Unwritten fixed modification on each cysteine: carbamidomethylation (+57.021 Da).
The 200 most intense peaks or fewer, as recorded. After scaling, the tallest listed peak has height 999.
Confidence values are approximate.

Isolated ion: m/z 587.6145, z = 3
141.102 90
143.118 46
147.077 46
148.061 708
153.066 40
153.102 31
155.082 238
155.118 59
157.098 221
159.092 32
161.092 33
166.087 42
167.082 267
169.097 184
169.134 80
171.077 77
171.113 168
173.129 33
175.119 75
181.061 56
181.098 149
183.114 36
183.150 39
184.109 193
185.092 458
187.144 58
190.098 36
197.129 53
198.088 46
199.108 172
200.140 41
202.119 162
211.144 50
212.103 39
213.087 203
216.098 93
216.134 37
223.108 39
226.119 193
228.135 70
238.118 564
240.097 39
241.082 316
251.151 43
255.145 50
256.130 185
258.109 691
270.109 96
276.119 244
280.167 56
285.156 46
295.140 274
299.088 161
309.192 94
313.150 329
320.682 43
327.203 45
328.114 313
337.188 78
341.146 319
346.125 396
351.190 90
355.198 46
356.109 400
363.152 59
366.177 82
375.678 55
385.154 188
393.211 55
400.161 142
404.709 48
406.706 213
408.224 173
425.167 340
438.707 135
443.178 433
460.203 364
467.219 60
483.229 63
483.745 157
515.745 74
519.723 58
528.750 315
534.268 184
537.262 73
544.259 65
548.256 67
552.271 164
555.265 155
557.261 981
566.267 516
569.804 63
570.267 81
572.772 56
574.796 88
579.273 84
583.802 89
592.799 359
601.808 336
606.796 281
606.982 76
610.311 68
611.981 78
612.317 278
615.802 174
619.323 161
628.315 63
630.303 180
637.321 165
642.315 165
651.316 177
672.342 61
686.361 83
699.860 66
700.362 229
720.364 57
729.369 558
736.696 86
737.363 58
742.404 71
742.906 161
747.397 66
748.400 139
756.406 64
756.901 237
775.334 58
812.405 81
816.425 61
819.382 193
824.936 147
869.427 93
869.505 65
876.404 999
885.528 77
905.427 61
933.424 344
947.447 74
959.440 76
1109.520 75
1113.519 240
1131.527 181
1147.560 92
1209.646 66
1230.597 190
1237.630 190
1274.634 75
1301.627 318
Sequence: GPDGRFVM(+15.99)GPTVAPSQE - high
Modified residues: oxidation on M8; Calculated mass: 1759.8199 Da; Error: +1.0 ppm; Cleavages seen: 14 of 16; Observed mass: 1759.822 Da; Residues the ladder does not order: G1-P2, G4-R5
Peaks accounted for: 141.102 internal AP-CO, 143.118 internal VA-CO, 148.061 y1, 155.082 b2, 157.098 internal PS-CO, 167.082 internal PS-H2O, 169.097 internal AP, 171.113 internal VA, 181.098 internal PT-H2O, 185.092 internal PS, 198.088 internal SQ-H2O, 199.108 internal PT, 213.087 internal PD, 216.098 internal SQ, 238.118 internal GPT-H2O, 256.130 internal GPT, 258.109 y2-H2O, 270.109 b3, 276.119 y2, 295.140 internal PSQ-H2O, 313.150 internal PSQ, 346.125 y3-NH3, 355.198 internal GPTV, 363.152 y3, 438.707 b8²⁺, 443.178 y4-NH3, 460.203 y4, 467.219 b9²⁺, 483.229 b5, 515.745 b10²⁺, 557.261 b11-H2O²⁺, 566.267 b11²⁺, 606.796 b12-H2O²⁺, 615.802 b12²⁺, 630.303 b6, 642.315 b13-H2O²⁺, 651.316 b13²⁺, 729.369 b7, 737.363 y14-H2O²⁺, 812.405 b8-CH4SO, 869.427 b9-CH4SO, 876.404 b8, 905.427 a9, 933.424 b9, 1113.519 b11-H2O, 1131.527 b11, 1230.597 b12, 1237.630 b13-CH4SO, 1301.627 b13

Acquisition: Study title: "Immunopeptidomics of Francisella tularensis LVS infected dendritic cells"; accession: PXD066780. The peptides were not produced by a protease digestion step. Measurements were performed with Q Exactive as the instrument.